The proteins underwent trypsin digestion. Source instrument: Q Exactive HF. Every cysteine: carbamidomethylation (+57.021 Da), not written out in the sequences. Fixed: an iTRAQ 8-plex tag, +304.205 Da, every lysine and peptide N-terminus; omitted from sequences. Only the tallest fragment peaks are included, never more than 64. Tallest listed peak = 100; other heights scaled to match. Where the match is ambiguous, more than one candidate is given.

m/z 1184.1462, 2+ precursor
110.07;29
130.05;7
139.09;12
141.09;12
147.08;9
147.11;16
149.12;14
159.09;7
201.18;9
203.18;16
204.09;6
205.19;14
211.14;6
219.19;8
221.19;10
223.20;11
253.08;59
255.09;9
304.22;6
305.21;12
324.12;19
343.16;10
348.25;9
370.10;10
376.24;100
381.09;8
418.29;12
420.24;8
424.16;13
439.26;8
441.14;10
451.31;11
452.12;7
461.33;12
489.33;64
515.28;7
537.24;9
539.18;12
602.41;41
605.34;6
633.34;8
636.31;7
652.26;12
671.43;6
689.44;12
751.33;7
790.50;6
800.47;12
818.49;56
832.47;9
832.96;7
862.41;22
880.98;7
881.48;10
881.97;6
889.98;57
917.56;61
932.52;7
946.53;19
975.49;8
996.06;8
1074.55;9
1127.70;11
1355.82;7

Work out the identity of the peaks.
110.07 imm. H, 211.14 int(PL), 343.16 int(NDL), 376.24 b1, 424.16 int(DGHN), 461.33 a2, 489.33 b2, 602.41 b3, 633.34 int(PLIDGH), 671.43 b4-H2O, 689.44 b4, 790.50 a5, 800.47 b5-H2O, 818.49 b5, 832.47 b13 2+, 880.98 b14-H2O 2+, 881.48 b14-NH3 2+, 889.98 b14 2+, 917.56 b6, 946.53 b15 2+, 996.06 b16 2+, 1127.70 b8, 1355.82 b10

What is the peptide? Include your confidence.
AILSEVPLIDGHNDLVMNI
ID confidence: 99%

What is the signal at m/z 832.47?
m/z 832.47 is assigned as b13 2+, that is, the first 13 residues (AILSEVPLIDGHN), charge 2+.

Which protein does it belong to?
Dipeptidase (C7M84_020850, A0A3R7P503), residues 62 to 80.

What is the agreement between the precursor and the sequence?
By calculation the m/z is 1184.1484, which means an error of -1.9 ppm.